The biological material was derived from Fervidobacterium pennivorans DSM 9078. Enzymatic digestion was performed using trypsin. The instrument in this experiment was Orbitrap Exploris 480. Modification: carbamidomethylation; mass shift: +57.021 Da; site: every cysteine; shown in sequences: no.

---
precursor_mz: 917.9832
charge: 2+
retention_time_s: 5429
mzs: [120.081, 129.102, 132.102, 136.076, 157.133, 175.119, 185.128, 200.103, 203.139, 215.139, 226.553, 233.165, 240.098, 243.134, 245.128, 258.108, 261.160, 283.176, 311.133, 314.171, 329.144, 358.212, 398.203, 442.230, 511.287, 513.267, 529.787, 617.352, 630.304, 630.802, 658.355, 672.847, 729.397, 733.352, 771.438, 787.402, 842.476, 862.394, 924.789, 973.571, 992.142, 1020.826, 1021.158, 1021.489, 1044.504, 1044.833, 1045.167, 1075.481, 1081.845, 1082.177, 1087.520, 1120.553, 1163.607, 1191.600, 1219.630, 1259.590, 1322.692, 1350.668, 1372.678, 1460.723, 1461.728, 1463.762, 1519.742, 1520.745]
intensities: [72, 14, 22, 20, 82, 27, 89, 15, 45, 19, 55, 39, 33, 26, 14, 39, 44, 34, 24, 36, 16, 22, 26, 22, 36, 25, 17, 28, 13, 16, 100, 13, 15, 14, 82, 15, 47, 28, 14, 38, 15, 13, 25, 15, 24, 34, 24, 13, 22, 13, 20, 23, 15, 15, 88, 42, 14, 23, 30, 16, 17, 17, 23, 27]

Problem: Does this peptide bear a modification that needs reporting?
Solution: No.

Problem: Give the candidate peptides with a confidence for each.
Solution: AIEQAGYEPGKDIFIAL
Confidence: firm

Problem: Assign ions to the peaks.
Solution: 132.10 y1, 203.14 y2, 973.57 y9, 1322.69 y12, 185.13 b2, 314.17 b3, 442.23 b4, 513.27 b5, 733.35 b7, 862.39 b8, 1259.59 b12, 630.30 b12++, 1372.68 b13, 1519.74 b14, 157.13 a2, 283.18 internal PGK, 311.13 internal EQA-H2O, 329.14 internal EQA, 398.20 internal PGKD, 511.29 internal PGKDI, 658.36 internal PGKDIF, 120.08 Imm-F, 136.08 Imm-Y, 630.80 b12++ M+1, 1520.75 b14 M+1